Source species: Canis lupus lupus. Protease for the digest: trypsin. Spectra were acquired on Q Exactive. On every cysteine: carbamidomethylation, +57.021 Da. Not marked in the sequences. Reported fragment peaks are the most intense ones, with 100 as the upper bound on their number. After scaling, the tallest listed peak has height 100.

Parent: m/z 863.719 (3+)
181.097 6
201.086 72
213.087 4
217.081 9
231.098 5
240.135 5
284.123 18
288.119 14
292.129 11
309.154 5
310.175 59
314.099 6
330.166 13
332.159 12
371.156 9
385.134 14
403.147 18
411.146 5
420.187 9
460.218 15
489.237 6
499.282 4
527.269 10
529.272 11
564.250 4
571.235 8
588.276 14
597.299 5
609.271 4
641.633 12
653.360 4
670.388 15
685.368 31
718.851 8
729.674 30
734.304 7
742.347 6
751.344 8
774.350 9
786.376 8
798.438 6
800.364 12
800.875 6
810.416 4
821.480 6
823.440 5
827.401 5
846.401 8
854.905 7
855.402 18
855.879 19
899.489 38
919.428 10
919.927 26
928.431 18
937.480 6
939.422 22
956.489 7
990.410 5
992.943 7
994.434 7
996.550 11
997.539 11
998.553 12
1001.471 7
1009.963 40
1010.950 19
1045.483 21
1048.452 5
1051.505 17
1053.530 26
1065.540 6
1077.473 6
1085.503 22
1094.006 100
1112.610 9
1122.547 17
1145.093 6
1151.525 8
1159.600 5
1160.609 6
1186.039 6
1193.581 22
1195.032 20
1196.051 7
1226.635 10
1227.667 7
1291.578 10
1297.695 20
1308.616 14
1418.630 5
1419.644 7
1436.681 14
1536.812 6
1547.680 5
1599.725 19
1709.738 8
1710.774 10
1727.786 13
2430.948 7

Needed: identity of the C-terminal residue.
The residue is lysine (K).

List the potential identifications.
{"AESDPAYQQYQDAANNLREDYK": "confident, 99%"}

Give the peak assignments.
y18^2+ 1094.006
b2 201.086
y2 310.175
y16^2+ 1009.963
y15-NH3^2+ 919.927
y10 1193.581
y18-NH3^2+ 1085.503
y17^2+ 1045.483
y20^2+ 1195.032
y13 1599.725
y14-NH3^2+ 855.879
y15^2+ 928.431
b4 403.147
int(DPA) 284.123
y14-H2O^2+ 855.402
y9 1122.547
y8 1051.505
int(PAYQ) 460.218
y11 1308.616
b3 288.119
int(PAYQQ) 588.276
b4-H2O 385.134
y12 1436.681
y14 1727.786
int(PAY) 332.159
y13^2+ 800.364
int(YQ) 292.129
y11-NH3 1291.578
y15-H2O^2+ 919.428
y14-NH3 1710.774
int(SDPA) 371.156
int(YQQ) 420.187
y12^2+ 718.851
y19^2+ 1151.525
b6 571.235
int(PAYQQY) 751.344
y12-NH3 1419.644
b7 734.304
y20-H2O^2+ 1186.039
y7 937.480
y10^2+ 597.299
b9 990.410
y6 823.440
int(DP) 213.087
Looks chimeric with: SELVANNVTLPVGEQR (2+), giving b2 217.081, b3 330.166, y4 489.237, y8 899.489, y10 1112.610